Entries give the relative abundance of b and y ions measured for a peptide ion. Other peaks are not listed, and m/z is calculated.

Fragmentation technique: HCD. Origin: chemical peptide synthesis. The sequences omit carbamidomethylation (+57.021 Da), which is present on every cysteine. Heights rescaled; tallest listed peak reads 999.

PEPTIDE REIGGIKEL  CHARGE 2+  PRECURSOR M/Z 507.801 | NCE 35
132.102(90) <y1>
228.632(3) <b4^2>
257.143(4) <b5^2>
261.145(27) <y2>
377.732(12) <b7^2>
389.239(114) <y3>
399.235(31) <b3>
442.253(823) <b8^2>
456.257(37) <b4>
513.278(390) <b5>
616.366(6) <y6>
626.362(999) <b6>
754.457(454) <b7>
883.500(25) <b8>

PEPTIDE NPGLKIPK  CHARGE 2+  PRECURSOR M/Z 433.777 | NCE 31
147.113(80) <y1>
212.103(75) <b2>
244.166(413) <y2>
269.124(33) <b3>
299.718(5) <y5^2>
328.229(47) <y6^2>
357.250(83) <y3>
376.755(999) <y7^2>
382.208(29) <b4>
485.345(52) <y4>
510.303(12) <b5>
598.429(68) <y5>
623.388(67) <b6>
655.450(211) <y6>
720.440(9) <b7>
752.503(177) <y7>

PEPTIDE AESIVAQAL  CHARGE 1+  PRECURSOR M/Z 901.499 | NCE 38
132.102(144) <y1>
201.087(745) <b2>
203.139(48) <y2>
288.119(999) <b3>
331.198(25) <y3>
401.203(173) <b4>
402.235(14) <y4>
500.271(56) <b5>
571.309(23) <b6>

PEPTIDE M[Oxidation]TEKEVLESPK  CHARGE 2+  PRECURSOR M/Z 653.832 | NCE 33
147.113(190) <y1>
244.166(999) <y2>
249.090(308) <b2>
331.198(544) <y3>
378.133(122) <b3>
424.215(32) <b7^2>
460.240(164) <y4>
465.269(89) <y8^2>
488.736(24) <b8^2>
506.228(26) <b4>
529.790(84) <y9^2>
573.324(215) <y5>
580.314(121) <y10^2>
635.271(112) <b5>
672.393(223) <y6>
734.339(113) <b6>
801.435(363) <y7>
847.423(62) <b7>
929.530(275) <y8>
976.466(112) <b8>
1058.573(225) <y9>
1063.498(147) <b9>
1159.620(87) <y10>

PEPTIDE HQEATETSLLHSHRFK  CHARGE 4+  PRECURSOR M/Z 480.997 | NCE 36
147.113(32) <y1>
233.606(25) <b4^2>
266.125(759) <b2>
284.130(88) <b5^2>
294.174(77) <y4^2>
294.181(77) <y2>
337.690(67) <y5^2>
395.167(891) <b3>
406.220(488) <y6^2>
450.282(153) <y3>
462.762(340) <y7^2>
466.204(619) <b4>
519.304(186) <y8^2>
562.820(547) <y9^2>
567.252(238) <b5>
587.341(354) <y4>
613.344(554) <y10^2>
674.373(999) <y5>
677.865(155) <y11^2>
696.295(180) <b6>
728.389(56) <y12^2>
811.432(832) <y6>
924.516(247) <y7>
1037.600(53) <y8>

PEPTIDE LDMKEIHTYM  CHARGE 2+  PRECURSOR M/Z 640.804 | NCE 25
150.058(96) <y1>
229.118(345) <b2>
313.122(486) <y2>
360.159(58) <b3>
414.169(156) <y3>
434.223(258) <b7^2>
461.229(84) <y7^2>
484.747(681) <b8^2>
488.254(50) <b4>
526.749(999) <y8^2>
551.228(316) <y4>
566.279(464) <b9^2>
584.262(330) <y9^2>
617.296(180) <b5>
664.312(116) <y5>
730.380(182) <b6>
793.355(211) <y6>
867.439(343) <b7>
921.450(212) <y7>
968.487(268) <b8>
1052.490(160) <y8>
1131.550(24) <b9>
1167.517(80) <y9>

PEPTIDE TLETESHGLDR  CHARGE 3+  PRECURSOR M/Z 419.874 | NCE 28
175.119(126) <y1>
215.139(295) <b2>
290.146(45) <y2>
299.159(146) <y5^2>
342.675(210) <y6^2>
344.182(22) <b3>
403.230(38) <y3>
407.196(110) <y7^2>
457.720(486) <y8^2>
460.251(390) <y4>
522.241(999) <y9^2>
578.783(200) <y10^2>
597.310(172) <y5>
684.342(210) <y6>
813.385(125) <y7>
914.433(54) <y8>
1043.475(4) <y9>

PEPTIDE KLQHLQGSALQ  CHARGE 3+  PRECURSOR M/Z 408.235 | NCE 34
147.076(999) <y1>
242.186(28) <b2>
254.156(14) <b4^2>
260.160(53) <y2>
310.698(29) <b5^2>
370.245(17) <b3>
374.727(170) <b6^2>
403.238(170) <b7^2>
446.754(350) <b8^2>
482.272(149) <b9^2>
507.304(146) <b4>
620.388(131) <b5>
748.446(45) <b6>
805.468(24) <b7>
892.500(59) <b8>
963.537(145) <b9>

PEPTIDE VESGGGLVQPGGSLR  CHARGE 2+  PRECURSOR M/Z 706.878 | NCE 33
175.119(78) <y1>
229.118(328) <b2>
288.203(22) <y2>
316.150(45) <b3>
357.698(2) <y7^2>
375.235(18) <y3>
407.233(1) <y8^2>
430.193(6) <b5>
432.257(26) <y4>
487.215(29) <b6>
489.278(56) <y5>
586.331(999) <y6>
592.823(3) <y13^2>
600.299(73) <b7>
657.344(1) <y14^2>
699.367(20) <b8>
714.389(391) <y7>
813.458(320) <y8>
827.426(5) <b9>
926.542(61) <y9>
983.563(74) <y10>
1040.585(75) <y11>
1097.606(102) <y12>
1184.638(279) <y13>
1313.681(19) <y14>

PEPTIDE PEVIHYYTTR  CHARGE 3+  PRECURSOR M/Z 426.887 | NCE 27
175.119(201) <y1>
227.103(263) <b2>
288.661(524) <b5^2>
326.171(359) <b3>
352.174(70) <y5^2>
370.192(217) <b6^2>
377.214(494) <y3>
420.704(715) <y6^2>
439.255(243) <b4>
477.246(361) <y7^2>
526.780(390) <y8^2>
540.278(999) <y4>
576.314(485) <b5>
591.301(942) <y9^2>
703.341(985) <y5>
840.400(258) <y6>

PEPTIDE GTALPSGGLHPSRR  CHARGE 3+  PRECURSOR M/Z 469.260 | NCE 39
159.076(225) <b2>
175.119(608) <y1>
230.114(56) <b3>
326.686(38) <y5^2>
440.249(107) <y8^2>
440.250(107) <b5>
483.765(309) <y9^2>
494.764(63) <b11^2>
515.305(147) <y4>
532.291(999) <y10^2>
588.833(70) <y11^2>
624.352(102) <y12^2>
652.364(60) <y5>

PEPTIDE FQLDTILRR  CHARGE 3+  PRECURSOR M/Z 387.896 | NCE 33
175.119(225) <y1>
276.134(94) <b2>
279.198(30) <y4^2>
329.722(659) <y5^2>
331.220(16) <y2>
387.235(181) <y6^2>
443.777(999) <y7^2>
507.806(413) <y8^2>
557.388(15) <y4>
658.436(30) <y5>
773.463(43) <y6>

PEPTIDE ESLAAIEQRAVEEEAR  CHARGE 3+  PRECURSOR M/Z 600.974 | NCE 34
175.119(87) <y1>
217.082(68) <b2>
246.156(227) <y2>
330.166(31) <b3>
375.199(46) <y3>
401.203(11) <b4>
472.240(8) <b5>
480.249(27) <y8^2>
504.241(61) <y4>
535.285(21) <b10^2>
544.278(280) <y9^2>
585.324(5) <b6>
608.799(377) <y10^2>
633.284(75) <y5>
665.341(632) <y11^2>
700.860(999) <y12^2>
714.367(9) <b7>
732.352(43) <y6>
736.379(903) <y13^2>
792.921(239) <y14^2>
803.389(64) <y7>
836.437(86) <y15^2>
998.527(4) <b9>